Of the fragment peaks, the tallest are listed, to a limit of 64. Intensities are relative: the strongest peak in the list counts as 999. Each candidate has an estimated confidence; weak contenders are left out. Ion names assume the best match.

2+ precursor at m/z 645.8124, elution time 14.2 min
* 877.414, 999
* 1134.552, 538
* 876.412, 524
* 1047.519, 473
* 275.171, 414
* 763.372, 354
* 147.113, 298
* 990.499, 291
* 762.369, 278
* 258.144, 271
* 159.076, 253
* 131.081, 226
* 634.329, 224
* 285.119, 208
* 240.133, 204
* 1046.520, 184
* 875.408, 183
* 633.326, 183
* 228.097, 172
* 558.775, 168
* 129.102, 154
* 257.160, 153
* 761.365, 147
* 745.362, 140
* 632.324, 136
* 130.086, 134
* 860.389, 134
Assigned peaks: 275.17 (y2) | 147.11 (y1) | 258.14 (y2-NH3) | 159.08 (b2) | 131.08 (a2) | 285.12 (b4-H2O) | 875.41 (y7) | 228.10 (b3-H2O) | 129.10 (y1-H2O) | 257.16 (y2-H2O) | 761.37 (y6) | 632.32 (y5) | 130.09 (y1-NH3)
Possible identities:
1. ASSGLNEDEIQK (confidence 0.99)
Modified residues: none; Elemental formula: C52H87N15O23; Precursor mass error: +0.3 ppm; Matched intensity: 37%; Bond coverage: 6 of 11; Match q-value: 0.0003; Protein: Chaperone protein DnaK (dnaK, P0A6Z0); Protein positions: 503-514; Precursor neutral mass: 1289.610 Da; Residues whose order the peaks leave open: A1-S2, S3-L5, D8-I10

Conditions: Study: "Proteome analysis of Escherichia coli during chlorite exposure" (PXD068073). This one is from Escherichia coli. Escherichia coli Spy chaperone was purified and analysed by mass spectrometry for methionine oxidation. Purified Spy was left untreated, oxidised in vitro with H2O2, or oxidised and then treated with MsrP. The design tests whether MsrP reduces Spy methionine sulfoxide. The proteins had been digested by trypsin. Source instrument: Orbitrap Astral.